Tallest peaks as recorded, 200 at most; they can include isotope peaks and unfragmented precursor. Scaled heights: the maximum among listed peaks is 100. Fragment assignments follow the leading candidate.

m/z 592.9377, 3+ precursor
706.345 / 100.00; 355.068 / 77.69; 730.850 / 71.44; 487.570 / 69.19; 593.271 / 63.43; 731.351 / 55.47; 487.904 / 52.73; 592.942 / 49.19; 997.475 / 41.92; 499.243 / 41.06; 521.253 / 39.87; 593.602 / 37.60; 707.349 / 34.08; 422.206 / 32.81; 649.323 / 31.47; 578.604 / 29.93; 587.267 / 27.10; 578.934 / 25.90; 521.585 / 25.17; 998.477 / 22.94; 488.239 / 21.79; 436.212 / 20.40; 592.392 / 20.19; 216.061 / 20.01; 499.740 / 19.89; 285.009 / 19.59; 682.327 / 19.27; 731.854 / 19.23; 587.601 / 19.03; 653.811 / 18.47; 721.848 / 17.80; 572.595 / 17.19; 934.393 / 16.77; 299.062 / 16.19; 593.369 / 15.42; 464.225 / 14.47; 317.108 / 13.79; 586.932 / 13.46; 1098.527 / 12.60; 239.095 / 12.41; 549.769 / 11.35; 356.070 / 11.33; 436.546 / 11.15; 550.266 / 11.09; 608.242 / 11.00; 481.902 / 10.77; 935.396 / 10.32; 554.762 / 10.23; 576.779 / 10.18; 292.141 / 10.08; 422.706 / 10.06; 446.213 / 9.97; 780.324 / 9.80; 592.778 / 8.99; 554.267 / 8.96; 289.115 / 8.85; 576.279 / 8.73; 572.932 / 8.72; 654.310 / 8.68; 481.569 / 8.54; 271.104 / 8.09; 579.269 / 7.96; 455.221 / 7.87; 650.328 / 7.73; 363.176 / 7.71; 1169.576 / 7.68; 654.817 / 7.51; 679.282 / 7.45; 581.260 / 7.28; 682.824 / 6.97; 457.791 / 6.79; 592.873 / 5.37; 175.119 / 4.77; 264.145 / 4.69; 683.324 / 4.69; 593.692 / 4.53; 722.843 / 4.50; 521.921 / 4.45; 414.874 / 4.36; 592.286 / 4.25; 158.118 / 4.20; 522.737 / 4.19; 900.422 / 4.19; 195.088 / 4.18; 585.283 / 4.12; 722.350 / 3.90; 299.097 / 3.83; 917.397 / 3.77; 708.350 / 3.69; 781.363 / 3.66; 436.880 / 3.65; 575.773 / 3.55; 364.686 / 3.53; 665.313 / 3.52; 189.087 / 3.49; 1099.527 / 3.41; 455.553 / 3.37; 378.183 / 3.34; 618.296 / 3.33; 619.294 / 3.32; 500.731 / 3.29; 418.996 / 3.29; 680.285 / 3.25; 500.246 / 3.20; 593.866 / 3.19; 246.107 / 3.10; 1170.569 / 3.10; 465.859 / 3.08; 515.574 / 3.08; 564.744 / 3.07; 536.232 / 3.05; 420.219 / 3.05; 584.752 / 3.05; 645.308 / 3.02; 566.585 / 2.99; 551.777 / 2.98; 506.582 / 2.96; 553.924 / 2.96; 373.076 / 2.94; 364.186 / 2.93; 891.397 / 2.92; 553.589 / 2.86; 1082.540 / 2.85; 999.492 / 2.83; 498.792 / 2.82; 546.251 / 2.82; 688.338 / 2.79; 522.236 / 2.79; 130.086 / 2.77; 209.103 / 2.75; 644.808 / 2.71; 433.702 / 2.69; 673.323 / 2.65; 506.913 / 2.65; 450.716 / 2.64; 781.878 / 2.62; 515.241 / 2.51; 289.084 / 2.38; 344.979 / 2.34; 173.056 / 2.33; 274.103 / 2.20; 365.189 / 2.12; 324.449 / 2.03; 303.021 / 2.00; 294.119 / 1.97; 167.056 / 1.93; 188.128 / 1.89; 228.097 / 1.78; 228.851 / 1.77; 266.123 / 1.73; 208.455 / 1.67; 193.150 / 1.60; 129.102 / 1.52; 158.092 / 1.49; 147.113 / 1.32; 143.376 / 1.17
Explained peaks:
  706.345 y8
  730.850 y16++
  487.570 y16+++
  731.351 y16++ 13C
  487.904 y16+++ 13C
  997.475 y11
  499.243 y11++
  521.253 y17+++
  707.349 y8 13C
  422.206 y9++
  649.323 y7
  587.267 p-NH3+++
  521.585 y17+++ 13C
  998.477 y11 13C
  488.239 y16+++ 13C2
  216.061 b2
  499.740 y11++ 13C
  682.327 y15++
  731.854 y16++ 13C2
  587.601 p-NH3+++ 13C
  653.811 y14++
  721.848 y16-H2O++
  934.393 b10
  464.225 internal-PGHAT
  317.108 b3
  586.932 p-H2O+++
  1098.527 y12
  549.769 y12++
  550.266 y12++ 13C
  608.242 b6
  935.396 b10 13C
  576.779 y13-NH3++
  292.141 internal-PGH
  422.706 y9++ 13C
  780.324 b8
  289.115 a3
  576.279 y13-H2O++
  654.310 y14++ 13C
  650.328 y7 13C
  363.176 internal-PGHA
  1169.576 y13
  654.817 y14++ 13C2
  679.282 b7
  682.824 y15++ 13C
  175.119 y1
  683.324 y15++ 13C2
  521.921 y17+++ 13C2
  900.422 y10
  195.088 internal-GH
  585.283 y13++
  722.350 y16-H2O++ 13C
  299.097 b3-H2O
  708.350 y8 13C2
  189.087 internal-TS
  1099.527 y12 13C
  680.285 b7 13C
  500.246 y11++ 13C2
  246.107 internal-SSA
  1170.569 y13 13C
  564.744 b12++
  536.232 b11++
  420.219 y4
  645.308 y14-NH3++
  688.338 y8-H2O
  209.103 internal-HA
  644.808 y14-H2O++
  673.323 y15-H2O++
  450.716 y10++
  228.097 internal-SSA-H2O
  266.123 internal-GHA
  158.092 y1-NH3
Ranked matches:
1) [Carbamyl]-GDTPGHATPGHGGATSSAR	99%
Calculated mass: 1775.7935 Da; Bonds covered: 13 of 18; Taxon: Homo sapiens; Residues whose order the peaks leave open: G1-D2, G13-T15, S16-A18

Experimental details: organism=Homo sapiens. Sample details: run type: fraction series; strain: HEK293; material: cells; fraction: 17. The enzyme used for digestion was trypsin. Spectra were acquired by HCD fragmentation.